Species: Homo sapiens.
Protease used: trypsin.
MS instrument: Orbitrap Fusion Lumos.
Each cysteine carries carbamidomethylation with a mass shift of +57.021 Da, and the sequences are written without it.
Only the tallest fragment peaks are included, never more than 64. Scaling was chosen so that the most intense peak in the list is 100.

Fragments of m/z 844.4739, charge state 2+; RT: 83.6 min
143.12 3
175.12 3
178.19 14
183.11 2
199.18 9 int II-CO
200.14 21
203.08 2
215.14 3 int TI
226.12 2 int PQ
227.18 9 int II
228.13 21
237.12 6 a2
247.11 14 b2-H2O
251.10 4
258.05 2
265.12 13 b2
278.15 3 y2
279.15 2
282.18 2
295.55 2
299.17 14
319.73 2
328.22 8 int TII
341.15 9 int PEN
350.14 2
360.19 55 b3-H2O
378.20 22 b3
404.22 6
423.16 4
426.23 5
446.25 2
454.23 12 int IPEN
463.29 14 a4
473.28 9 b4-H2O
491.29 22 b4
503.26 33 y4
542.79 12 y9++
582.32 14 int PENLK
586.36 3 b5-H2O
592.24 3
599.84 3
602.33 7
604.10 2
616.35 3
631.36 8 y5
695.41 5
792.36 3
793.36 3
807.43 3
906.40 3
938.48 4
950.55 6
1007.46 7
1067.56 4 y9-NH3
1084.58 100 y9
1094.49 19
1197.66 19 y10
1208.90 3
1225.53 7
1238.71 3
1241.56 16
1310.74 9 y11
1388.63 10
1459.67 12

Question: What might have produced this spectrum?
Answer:
1) YTIIIPENLKPQMK [99%]
Likely co-fragmented peptide: NIAFFSTNCVEGTAR/2 at m/z 843.90, with y1 (175.12) | b2 (228.13) | b3 (299.17) | y4 (404.22) | y9 (1007.46) | y10 (1094.49) | y11 (1241.56) | y12 (1388.63)